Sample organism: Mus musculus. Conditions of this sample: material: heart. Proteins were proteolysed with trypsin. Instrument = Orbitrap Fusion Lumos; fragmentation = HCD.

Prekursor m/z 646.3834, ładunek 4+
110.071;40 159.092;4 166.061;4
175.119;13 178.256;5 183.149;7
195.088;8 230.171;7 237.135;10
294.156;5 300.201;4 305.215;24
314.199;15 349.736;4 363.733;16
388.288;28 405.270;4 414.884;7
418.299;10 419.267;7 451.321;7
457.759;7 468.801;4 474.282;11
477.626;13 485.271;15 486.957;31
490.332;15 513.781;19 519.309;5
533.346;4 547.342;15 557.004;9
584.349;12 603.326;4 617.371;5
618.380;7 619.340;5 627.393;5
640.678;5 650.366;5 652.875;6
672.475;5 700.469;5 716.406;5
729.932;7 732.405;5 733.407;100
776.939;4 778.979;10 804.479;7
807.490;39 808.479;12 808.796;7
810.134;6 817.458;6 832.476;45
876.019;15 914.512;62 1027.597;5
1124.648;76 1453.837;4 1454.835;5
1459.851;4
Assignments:
* 175.119 = y1 +R
* 474.282 = y3 +WL
* 603.326 = y4 +E
* 716.406 = y5 +I
* 817.458 = y6 +T
* 914.512 = y7 +P
* 457.759 = y7²⁺
* 1027.597 = y8 +L
* 1124.648 = y9 +P
* 778.979 = y10²⁺ +K[+304.2071]
* 807.490 = y11²⁺ +G
* 876.019 = y12²⁺ +H
* 584.349 = y12³⁺
* 617.371 = y13³⁺ +V
* 418.299 = b1 +[+304.2071]-L
* 547.342 = b2 +E
* 618.380 = b3 +A
* 733.407 = b4 +D
* 832.476 = b5 +V
* 485.271 = b6²⁺ +H
* 513.781 = b7²⁺ +G
* 729.932 = b8²⁺ +K[+304.2071]
* 486.957 = b8³⁺
* 519.309 = b9³⁺ +P
* 557.004 = b10³⁺ +L
* 804.479 = a5
* 195.088 = internal HG
* 237.135 = internal VH
* 294.156 = internal VHG
* 490.332 = internal GK[+304.2071]
* 627.393 = internal HGK[+304.2071]
* 700.469 = internal GK[+304.2071]PL
* 110.071 = imm. H
* 159.092 = imm. W
* 305.215 = tag ion
ID: [+304.2071]-LEADVHGK[+304.2071]PLPTIEWLR (99%)
Mods: a TMTpro tag on the N-terminus and a TMTpro tag on K8
Calculated mass: 2581.4877 Da
Error: +6.5 ppm
Cleavages seen: 15 of 16
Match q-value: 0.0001
Taxon: Mus musculus
Precursor neutral mass: 2581.504 Da
Residues the ladder does not order: W15-L16